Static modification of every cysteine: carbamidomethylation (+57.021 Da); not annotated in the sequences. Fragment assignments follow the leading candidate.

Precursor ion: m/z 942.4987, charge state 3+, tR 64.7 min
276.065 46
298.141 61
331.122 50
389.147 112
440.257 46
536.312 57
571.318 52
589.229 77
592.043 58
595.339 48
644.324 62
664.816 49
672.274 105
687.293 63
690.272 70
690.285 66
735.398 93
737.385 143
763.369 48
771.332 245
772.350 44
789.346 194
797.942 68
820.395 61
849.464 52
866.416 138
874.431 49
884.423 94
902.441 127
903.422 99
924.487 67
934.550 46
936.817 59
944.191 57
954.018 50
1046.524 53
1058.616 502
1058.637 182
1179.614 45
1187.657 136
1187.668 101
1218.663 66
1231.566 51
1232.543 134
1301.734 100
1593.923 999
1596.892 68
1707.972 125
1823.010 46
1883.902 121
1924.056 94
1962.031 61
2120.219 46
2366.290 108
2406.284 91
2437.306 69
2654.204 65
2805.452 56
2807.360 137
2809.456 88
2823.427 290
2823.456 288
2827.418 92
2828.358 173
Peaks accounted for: 735.40 (y6+) | 1058.62 (y9+) | 1187.67 (y10+) | 1593.92 (y14+) | 1823.01 (y16+) | 1924.06 (y17+) | 2366.29 (y21+) | 2437.31 (y22+) | 276.07 (b2+) | 389.15 (b3+) | 589.23 (b5+) | 690.27 (b6+) | 789.35 (b7+) | 902.44 (b8+) | 1232.54 (b11+) | 954.02 (y17-NH3++) | 672.27 (b6-H2O+) | 771.33 (b7-H2O+) | 884.42 (b8-H2O+) | 874.43 (a8+) | 936.82 (prec-NH3+++) | 331.12 (internal TNN[Deamidated]) | 536.31 (internal PPVIE)
Match: DCLAETVITNN[Deamidated]PPVIEPLINYTIPK [35%]; else DCLAETVITNNPPVIEPLINYTIPK picked at isotope +1 [35%]; else DCLAETVITN[Deamidated]NPPVIEPLINYTIPK [25%]
Protein match: T9SS C-terminal target domain-containing protein (D1632_17435, A0A3M7L7U5) | Protein's organism: Chryseobacterium nematophagum | Neutral mass: 2824.474 Da

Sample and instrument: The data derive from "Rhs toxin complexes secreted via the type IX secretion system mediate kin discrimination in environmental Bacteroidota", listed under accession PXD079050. Source organism: Chryseobacterium nematophagum. Sample details: material: culture supernatant (secreted proteins); genotype: wild type; time: overnight culture; extract: TCA precipitation. Digestion protease: trypsin. Instrument used: timsTOF HT.